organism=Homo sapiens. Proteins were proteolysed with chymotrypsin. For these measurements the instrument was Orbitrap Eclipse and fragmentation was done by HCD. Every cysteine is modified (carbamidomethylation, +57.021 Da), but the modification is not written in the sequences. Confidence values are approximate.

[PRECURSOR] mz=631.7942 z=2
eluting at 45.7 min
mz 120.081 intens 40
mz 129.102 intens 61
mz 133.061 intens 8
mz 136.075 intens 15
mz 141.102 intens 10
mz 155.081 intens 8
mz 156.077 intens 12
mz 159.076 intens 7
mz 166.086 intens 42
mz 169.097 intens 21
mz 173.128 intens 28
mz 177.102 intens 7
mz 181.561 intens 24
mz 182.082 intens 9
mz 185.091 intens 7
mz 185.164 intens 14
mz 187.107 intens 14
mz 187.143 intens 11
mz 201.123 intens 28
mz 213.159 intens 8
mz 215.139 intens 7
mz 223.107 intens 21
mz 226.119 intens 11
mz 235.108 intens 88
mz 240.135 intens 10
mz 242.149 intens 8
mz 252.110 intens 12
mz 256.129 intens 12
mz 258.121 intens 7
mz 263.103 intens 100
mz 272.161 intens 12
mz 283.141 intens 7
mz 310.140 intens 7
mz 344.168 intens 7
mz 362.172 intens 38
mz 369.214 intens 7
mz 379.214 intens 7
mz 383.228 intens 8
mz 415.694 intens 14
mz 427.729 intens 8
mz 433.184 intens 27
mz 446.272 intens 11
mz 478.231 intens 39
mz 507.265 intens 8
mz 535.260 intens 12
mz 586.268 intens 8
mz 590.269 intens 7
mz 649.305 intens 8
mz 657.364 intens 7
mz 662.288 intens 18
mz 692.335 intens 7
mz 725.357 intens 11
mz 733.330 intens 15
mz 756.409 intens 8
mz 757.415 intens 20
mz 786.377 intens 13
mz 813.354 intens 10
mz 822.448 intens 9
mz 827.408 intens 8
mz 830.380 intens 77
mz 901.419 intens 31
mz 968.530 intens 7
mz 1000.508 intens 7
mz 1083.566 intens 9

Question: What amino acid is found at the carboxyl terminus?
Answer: Tyrosine, Y.

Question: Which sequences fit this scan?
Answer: DFVAPATGAHNY (99%)

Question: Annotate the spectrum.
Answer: {"263.103": "b2", "235.108": "a2", "830.380": "y8", "120.081": "Imm-F", "362.172": "b3", "901.419": "y9", "433.184": "y3", "169.097": "internal AP", "662.288": "y6", "733.330": "y7", "136.075": "Imm-Y", "415.694": "y8(2+)", "535.260": "internal PATGAH", "252.110": "internal HN", "141.102": "internal AP-CO", "240.135": "internal APA", "813.354": "y8-NH3", "182.082": "y1", "159.076": "internal TG"}

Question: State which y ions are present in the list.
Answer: y1, y3, y6, y7, y8 and y9.

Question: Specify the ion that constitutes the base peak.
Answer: The signal at m/z 263.103 is annotated b2: the first 2 residues (DF), charge 1+.

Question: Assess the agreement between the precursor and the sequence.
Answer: The calculated m/z equals 631.7937; accordingly, the error equals +0.9 ppm.

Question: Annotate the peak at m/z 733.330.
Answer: The peak at m/z 733.330 belongs to y7, i.e. the last 7 residues (ATGAHNY), charge 1+.